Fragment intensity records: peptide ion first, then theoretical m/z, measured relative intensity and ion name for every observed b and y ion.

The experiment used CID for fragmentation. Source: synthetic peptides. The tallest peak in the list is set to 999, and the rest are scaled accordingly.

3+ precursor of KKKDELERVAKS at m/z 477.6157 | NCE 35
(234.145) 23 "y2+"
(250.663) 23 "b4++"
(257.197) 114 "b2+"
(280.679) 23 "y5++"
(345.201) 23 "y6++"
(371.727) 91 "b6++"
(385.292) 68 "b3+"
(401.743) 159 "y7++"
(404.250) 45 "y4+"
(436.248) 68 "b7++"
(466.264) 863 "y8++"
(500.319) 159 "b4+"
(514.298) 68 "b8++"
(523.777) 182 "y9++"
(560.352) 45 "y5+"
(563.833) 91 "b9++"
(587.825) 954 "y10++"
(599.351) 818 "b10++"
(629.362) 45 "b5+"
(651.872) 954 "y11++"
(663.399) 999 "b11++"
(931.521) 45 "y8+"
(1046.548) 23 "y9+"

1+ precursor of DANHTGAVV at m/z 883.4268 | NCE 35
(438.173) 70 "b4+"
(446.261) 10 "y5+"
(539.221) 140 "b5+"
(583.320) 80 "y6+"
(596.242) 50 "b6+"
(667.279) 410 "b7+"
(697.363) 40 "y7+"
(766.348) 999 "b8+"
(768.400) 60 "y8+"

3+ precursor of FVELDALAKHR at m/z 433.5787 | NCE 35
(220.640) 20 "y3++"
(247.144) 70 "b2+"
(348.219) 30 "y6++"
(405.733) 20 "y7++"
(462.275) 50 "y8++"
(526.796) 999 "y9++"
(576.330) 50 "y10++"

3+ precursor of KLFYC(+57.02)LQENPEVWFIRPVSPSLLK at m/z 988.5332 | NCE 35
(372.237) 79 "y7++"
(373.281) 32 "y3+"
(389.255) 95 "b3+"
(413.220) 32 "b6++"
(420.763) 16 "y8++"
(460.313) 48 "y4+"
(477.249) 32 "b7++"
(498.814) 63 "y9++"
(541.771) 48 "b8++"
(552.318) 190 "b4+"
(555.356) 111 "y10++"
(557.366) 206 "y5+"
(598.792) 48 "b9++"
(628.890) 190 "y11++"
(644.398) 95 "y6+"
(647.318) 63 "b10++"
(712.349) 159 "b5+"
(721.930) 254 "y12++"
(743.466) 79 "y7+"
(761.374) 301 "b12++"
(771.464) 396 "y13++"
(825.433) 396 "b6+"
(835.985) 127 "y14++"
(840.519) 444 "y8+"
(854.414) 238 "b13++"
(884.511) 809 "y15++"
(927.948) 222 "b14++"
(941.533) 999 "y16++"
(953.491) 460 "b7+"
(996.620) 206 "y9+"
(1006.054) 619 "y17++"
(1062.540) 491 "b16++"
(1070.083) 809 "y18++"
(1082.534) 333 "b8+"
(1109.704) 254 "y10+"
(1111.067) 206 "b17++"
(1126.625) 856 "y19++"
(1160.601) 206 "b18++"
(1196.577) 412 "b9+"
(1204.117) 159 "b19++"
(1206.641) 967 "y20++"
(1252.643) 127 "b20++"
(1256.772) 174 "y11+"
(1288.172) 682 "y21++"
(1293.630) 95 "b10+"
(1296.159) 190 "b21++"
(1352.701) 761 "b22++"
(1361.707) 856 "y22++"
(1409.243) 602 "b23++"
(1418.249) 127 "y23++"
(1422.672) 190 "b11+"
(1442.852) 238 "y12+"
(1521.741) 238 "b12+"
(1541.920) 48 "y13+"
(1768.016) 63 "y15+"
(1882.058) 48 "y16+"
(1967.972) 16 "b15+"

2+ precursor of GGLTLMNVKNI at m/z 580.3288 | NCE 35
(228.134) 88 "b3+"
(246.145) 323 "y2+"
(329.182) 118 "b4+"
(374.240) 500 "y3+"
(442.266) 235 "b5+"
(457.760) 88 "b9++"
(466.765) 59 "y8++"
(473.308) 206 "y4+"
(514.781) 999 "b10++"
(551.818) 118 "y10++"
(587.351) 235 "y5+"
(687.349) 59 "b7+"
(718.392) 558 "y6+"
(786.418) 411 "b8+"
(831.476) 206 "y7+"
(914.513) 529 "b9+"
(932.523) 118 "y8+"
(1028.556) 235 "b10+"

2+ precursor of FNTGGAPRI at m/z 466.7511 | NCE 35
(262.119) 749 "b2+"
(285.672) 10 "y6++"
(288.203) 30 "y2+"
(336.195) 90 "y7++"
(363.166) 300 "b3+"
(385.256) 380 "y3+"
(393.217) 40 "y8++"
(401.204) 170 "b8++"
(420.188) 90 "b4+"
(456.293) 90 "y4+"
(513.314) 300 "y5+"
(548.246) 70 "b6+"
(570.336) 619 "y6+"
(671.383) 999 "y7+"
(785.426) 40 "y8+"
(801.400) 30 "b8+"

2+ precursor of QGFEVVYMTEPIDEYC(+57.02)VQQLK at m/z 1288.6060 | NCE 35
(516.314) 70 "y4+"
(561.267) 30 "b5+"
(615.382) 60 "y5+"
(660.335) 60 "b6+"
(775.413) 90 "y6+"
(811.890) 20 "y13++"
(823.398) 40 "b7+"
(877.410) 10 "y14++"
(938.476) 90 "y7+"
(954.439) 60 "b8+"
(1055.487) 50 "b9+"
(1067.519) 100 "y8+"
(1122.532) 10 "y18++"
(1182.546) 140 "y9+"
(1184.529) 220 "b10+"
(1196.066) 10 "y19++"
(1224.577) 50 "y20++"
(1295.630) 10 "y10+"
(1392.683) 999 "y11+"
(1394.666) 270 "b12+"
(1509.693) 30 "b13+"
(1521.725) 220 "y12+"
(1622.773) 210 "y13+"
(1638.736) 30 "b14+"
(1753.813) 220 "y14+"
(1801.799) 10 "b15+"
(1916.877) 160 "y15+"

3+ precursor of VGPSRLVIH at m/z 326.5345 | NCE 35
(156.077) 40 "y1+"
(157.097) 140 "b2+"
(362.727) 20 "y6++"
(411.253) 929 "y7++"
(411.763) 280 "b8++"
(439.764) 999 "y8++"

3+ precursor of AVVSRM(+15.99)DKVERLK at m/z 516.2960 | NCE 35
(171.113) 121 "b2+"
(270.181) 34 "b3+"
(322.708) 103 "y5++"
(386.756) 327 "y6++"
(416.298) 103 "y3+"
(444.269) 34 "y7++"
(452.239) 276 "b8++"
(501.774) 86 "b9++"
(545.341) 224 "y4+"
(566.295) 52 "b10++"
(595.837) 52 "y9++"
(639.353) 344 "y10++"
(644.409) 431 "y5+"
(660.350) 34 "b6+"
(688.888) 999 "y11++"
(700.888) 52 "b12++"
(738.422) 52 "y12++"
(772.504) 69 "y6+"
(775.377) 190 "b7+"
(903.472) 52 "b8+"

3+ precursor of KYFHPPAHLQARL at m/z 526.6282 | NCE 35
(292.166) 20 "b2+"
(359.240) 20 "y3+"
(369.224) 40 "y6++"
(385.703) 20 "b6++"
(404.743) 20 "y7++"
(421.221) 20 "b7++"
(439.234) 30 "b3+"
(453.269) 80 "y8++"
(487.299) 110 "y4+"
(489.751) 150 "b8++"
(501.796) 999 "y9++"
(546.293) 40 "b9++"
(570.325) 140 "y10++"
(576.293) 160 "b4+"
(600.383) 120 "y5+"
(610.322) 30 "b10++"
(643.859) 180 "y11++"
(673.346) 50 "b5+"
(723.891) 50 "b12++"
(725.391) 569 "y12++"
(737.442) 20 "y6+"
(808.479) 20 "y7+"
(841.436) 20 "b7+"
(905.532) 30 "y8+"
(1002.584) 90 "y9+"